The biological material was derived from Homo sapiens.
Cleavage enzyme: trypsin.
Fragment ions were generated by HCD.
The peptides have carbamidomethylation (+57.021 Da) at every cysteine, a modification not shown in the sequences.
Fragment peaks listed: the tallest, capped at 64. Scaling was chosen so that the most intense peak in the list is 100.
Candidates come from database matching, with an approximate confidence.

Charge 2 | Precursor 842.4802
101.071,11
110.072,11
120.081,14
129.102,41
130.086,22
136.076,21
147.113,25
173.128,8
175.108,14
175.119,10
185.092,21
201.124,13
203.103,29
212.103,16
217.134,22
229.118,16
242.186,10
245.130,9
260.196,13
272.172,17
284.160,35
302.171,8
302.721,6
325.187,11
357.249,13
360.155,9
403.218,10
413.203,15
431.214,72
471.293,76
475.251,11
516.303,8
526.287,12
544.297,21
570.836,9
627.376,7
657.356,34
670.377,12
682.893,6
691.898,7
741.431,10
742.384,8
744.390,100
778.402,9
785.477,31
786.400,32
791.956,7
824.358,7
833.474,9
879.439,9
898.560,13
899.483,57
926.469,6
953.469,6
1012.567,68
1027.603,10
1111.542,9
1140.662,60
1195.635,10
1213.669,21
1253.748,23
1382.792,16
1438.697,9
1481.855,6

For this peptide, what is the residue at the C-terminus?
Lysine, K.

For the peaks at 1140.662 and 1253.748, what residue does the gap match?
The step is 113.086; leucine or isoleucine (L/I) has residue mass 113.084 and matches it.

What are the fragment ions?
y(4)+ 471.293
b(4)+ 431.214
y(9)+ 1012.567
y(10)+ 1140.662
y(8)+ 899.483
y(1)-H2O+ 129.102
b(3)-H2O+ 284.160
y(6)+ 657.356
y(7)+ 786.400
b(7)+ 785.477
b(2)+ 203.103
y(1)+ 147.113
y(11)+ 1253.748
y(1)-NH3+ 130.086
b(5)+ 544.297
b(11)+ 1213.669
b(2)-H2O+ 185.092
y(12)+ 1382.792
int VE 229.118
int PN 212.103
b(4)-H2O+ 413.203
a(2)+ 175.108
int TV 201.124
b(8)+ 898.560
y(2)+ 260.196
b(5)-H2O+ 526.287
int PNL 325.187
y(13)++ 741.431
y(2)-H2O+ 242.186
b(9)+ 1027.603
a(4)+ 403.218
prec-H2O++ 833.474
y(10)++ 570.836
b(3)+ 302.171
a(5)+ 516.303
int TV-CO 173.128
y(11)++ 627.376
y(12)++ 691.898
y(14)++ 791.956
y(12)-H2O++ 682.893
y(13)+ 1481.855

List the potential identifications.
TTVEIKIIEGEPNLK
Confidence: firm, 99%

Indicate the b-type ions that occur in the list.
b2, b3, b4, b5, b7, b8, b9 and b11.

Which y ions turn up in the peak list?
y1, y2, y4, y6, y7, y8, y9, y10, y11, y12, y13 and y14.

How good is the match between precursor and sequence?
The error is +0.2 ppm, given a calculated m/z of 842.4800.

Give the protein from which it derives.
Polymeric immunoglobulin receptor (PIGR, P01833), residues 451 to 465.